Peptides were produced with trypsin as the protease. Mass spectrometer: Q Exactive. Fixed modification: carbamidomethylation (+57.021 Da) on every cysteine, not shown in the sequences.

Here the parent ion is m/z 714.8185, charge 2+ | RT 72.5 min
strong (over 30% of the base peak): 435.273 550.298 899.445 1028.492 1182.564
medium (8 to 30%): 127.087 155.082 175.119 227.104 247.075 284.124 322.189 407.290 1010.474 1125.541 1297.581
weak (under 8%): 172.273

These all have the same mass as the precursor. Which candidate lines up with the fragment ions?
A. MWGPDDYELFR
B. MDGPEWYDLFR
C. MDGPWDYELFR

B, MDGPEWYDLFR. Matching the b and y ions to the spectrum gives 4 for A, 10 for B and 8 for C.

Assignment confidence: near certain, 99%
Fragment matches:
127.087,GP-CO internal
155.082,GP internal
175.119,y1
227.104,PE internal
247.075,b2
284.124,GPE internal
322.189,y2
435.273,y3
550.298,y4
899.445,y6
1010.474,y7-H2O
1028.492,y7
1125.541,y8
1182.564,y9
1297.581,y10